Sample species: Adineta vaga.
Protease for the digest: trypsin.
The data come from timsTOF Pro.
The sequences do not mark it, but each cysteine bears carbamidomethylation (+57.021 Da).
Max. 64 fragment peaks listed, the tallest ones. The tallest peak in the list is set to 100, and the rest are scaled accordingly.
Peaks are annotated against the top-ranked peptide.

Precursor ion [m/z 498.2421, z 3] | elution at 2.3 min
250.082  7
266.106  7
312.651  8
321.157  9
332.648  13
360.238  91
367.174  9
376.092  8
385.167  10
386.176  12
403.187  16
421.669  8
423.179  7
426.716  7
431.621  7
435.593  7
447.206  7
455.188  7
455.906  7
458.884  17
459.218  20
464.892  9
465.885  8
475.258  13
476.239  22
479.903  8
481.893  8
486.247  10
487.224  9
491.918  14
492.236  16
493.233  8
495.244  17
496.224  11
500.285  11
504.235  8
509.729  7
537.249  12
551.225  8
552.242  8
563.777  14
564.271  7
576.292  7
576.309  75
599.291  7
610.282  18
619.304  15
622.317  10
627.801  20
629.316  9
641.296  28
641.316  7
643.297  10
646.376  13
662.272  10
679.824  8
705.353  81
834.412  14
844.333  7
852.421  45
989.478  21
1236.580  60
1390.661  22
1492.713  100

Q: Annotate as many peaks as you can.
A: 360.238 [y_3 +GKR]; 475.258 [y_4 +D]; 576.309 [y_5 +T]; 705.353 [y_6 +E]; 852.421 [y_7 +F]; 426.716 [y_7²⁺]; 989.478 [y_8 +H]; 495.244 [y_8²⁺]; 563.777 [y_9²⁺ +H]; 627.801 [y_10²⁺ +Q]; 367.174 [b_3 +THQ]; 504.235 [b_4 +H]; 641.296 [b_5 +H]; 509.729 [b_8²⁺ +FET]; 834.412 [y_7-H2O]; 486.247 [y_8-H2O²⁺]; 1236.580 [y_10-H2O]; 386.176 [b_6-NH3²⁺]; 476.239 [a_4]; 492.236 [parent-H2O³⁺]; 1492.713 [parent]; 403.187 [internal-HQH]

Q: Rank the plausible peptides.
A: THQHHFETDGKR (0.99)

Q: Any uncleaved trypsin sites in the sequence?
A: The sequence shows 1: after K11.

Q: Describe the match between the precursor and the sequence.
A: Referenced to the computed m/z of 498.2395, the error is +5.2 ppm.